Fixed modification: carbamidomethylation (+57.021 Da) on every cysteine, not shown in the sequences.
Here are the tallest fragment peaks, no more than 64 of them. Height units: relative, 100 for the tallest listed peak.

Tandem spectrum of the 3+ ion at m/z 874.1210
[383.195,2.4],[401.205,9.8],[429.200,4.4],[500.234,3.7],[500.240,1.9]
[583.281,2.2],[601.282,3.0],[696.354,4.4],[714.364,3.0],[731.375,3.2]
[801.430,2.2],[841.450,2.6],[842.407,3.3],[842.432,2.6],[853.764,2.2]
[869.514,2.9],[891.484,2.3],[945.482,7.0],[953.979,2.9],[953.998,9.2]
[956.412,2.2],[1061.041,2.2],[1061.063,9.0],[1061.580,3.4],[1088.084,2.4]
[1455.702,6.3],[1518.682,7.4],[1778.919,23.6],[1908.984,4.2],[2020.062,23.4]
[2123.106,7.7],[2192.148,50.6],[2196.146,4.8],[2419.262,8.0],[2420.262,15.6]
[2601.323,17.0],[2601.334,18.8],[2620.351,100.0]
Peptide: AEN(deam)IATIQPLITWVDTEHNAVQR
Confidence in the match: probable, 85%
Next best: another sequence or form - outside chance, 15%
Monoisotopic mass: 2619.3293 Da
Cleavages seen: 8 of 22
Precursor neutral mass: 2619.341 Da
Order not shown by the fragments: A1-E2, N3-I4, T12-R23
Peak annotations: 1455.702 -> y12, 841.450 -> y14(2+), 1778.919 -> y15, 953.998 -> y16(2+), 2020.062 -> y17, 1061.063 -> y18(2+), 2192.148 -> y19, 2420.262 -> y21, 429.200 -> b4, 500.234 -> b5, 601.282 -> b6, 714.364 -> b7, 842.432 -> b8, 945.482 -> y16-NH3(2+), 1088.084 -> y19-NH3(2+), 583.281 -> b6-H2O, 696.354 -> b7-H2O, 401.205 -> a4, 2620.351 -> parent

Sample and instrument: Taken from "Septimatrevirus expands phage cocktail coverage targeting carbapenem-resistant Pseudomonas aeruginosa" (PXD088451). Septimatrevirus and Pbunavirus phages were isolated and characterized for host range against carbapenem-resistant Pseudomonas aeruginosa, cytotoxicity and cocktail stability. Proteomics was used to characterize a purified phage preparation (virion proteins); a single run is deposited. Enzyme used for proteolysis: trypsin. Instrument used: timsTOF HT.